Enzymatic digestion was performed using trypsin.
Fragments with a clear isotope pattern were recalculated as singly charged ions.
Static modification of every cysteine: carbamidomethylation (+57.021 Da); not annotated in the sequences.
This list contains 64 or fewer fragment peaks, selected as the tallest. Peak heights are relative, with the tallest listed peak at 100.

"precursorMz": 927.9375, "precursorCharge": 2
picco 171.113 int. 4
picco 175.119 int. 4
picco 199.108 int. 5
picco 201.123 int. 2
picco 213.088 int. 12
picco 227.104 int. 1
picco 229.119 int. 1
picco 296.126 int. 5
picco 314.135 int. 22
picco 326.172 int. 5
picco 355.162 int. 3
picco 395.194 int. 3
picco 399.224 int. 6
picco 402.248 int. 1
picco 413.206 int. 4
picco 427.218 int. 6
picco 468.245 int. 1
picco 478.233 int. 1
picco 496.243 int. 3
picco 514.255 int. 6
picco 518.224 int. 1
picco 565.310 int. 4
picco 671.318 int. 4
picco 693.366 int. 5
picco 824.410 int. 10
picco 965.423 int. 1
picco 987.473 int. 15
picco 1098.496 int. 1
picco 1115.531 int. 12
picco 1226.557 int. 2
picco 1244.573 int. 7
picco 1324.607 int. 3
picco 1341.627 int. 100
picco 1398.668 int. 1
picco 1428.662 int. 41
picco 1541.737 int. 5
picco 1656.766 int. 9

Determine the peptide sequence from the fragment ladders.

With m/z 927.9375 and charge 2+, the precursor has a neutral mass of 1853.860 Da.

y ladder as read from the C-terminus, with water plus a proton (19.018) as the base:
y1 175.119: +156.101 = R
y3 402.248: +227.129 = perhaps A + R, or L/I + N, or Q + V (order unknown)
y4 565.310: +163.062 = Y
y5 693.366: +128.056 = Q
y6 824.410: +131.044 = M
y7 987.473: +163.063 = Y
y8 1115.531: +128.058 = Q
y9 1244.573: +129.042 = E
y10 1341.627: +97.054 = P
y11 1428.662: +87.035 = S
y12 1541.737: +113.075 = L/I
y13 1656.766: +115.029 = D
Subtract the last y ion from the whole peptide (MH+): 198.10 = perhaps P + T (order unknown)

For the b series, read from the N-terminus and start from a proton (1.007):
b2 199.108: +198.101 = perhaps P + T (order unknown)
b3 314.135: +115.027 = D
b4 427.218: +113.083 = L/I
b5 514.255: +87.037 = S

Combined: [gap 198.101]DLSPEQYMQY[gap 227.129]R. These steps give only the mass of each gap. L is written for L/I.

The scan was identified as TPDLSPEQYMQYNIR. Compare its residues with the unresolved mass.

The gap of 198.101 is TP, calculated 198.100.
The gap of 227.129 is NI, calculated 227.127.
Its calculated mass is 1853.862 Da, and the precursor gives 1853.860.

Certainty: confident, 99%
Assigned peaks: y10 (1341.627); y11 (1428.662); b3 (314.135); y7 (987.473); y8 (1115.531); PD internal (213.088); y6 (824.410); y13 (1656.766); y9 (1244.573); b4 (427.218); b5 (514.255); a4 (399.224); y12 (1541.737); b2 (199.108); PDL internal (326.172); b3-H2O (296.126); y5 (693.366); a2 (171.113); y1 (175.119); PDLS internal (413.206); y4 (565.310); y10++ (671.318); b5-H2O (496.243); y10-NH3 (1324.607); PEQ internal (355.162); LS internal (201.123); y9-H2O (1226.557); PE internal (227.104); y8-NH3 (1098.496); y3 (402.248); DL internal (229.119); PEQY internal (518.224)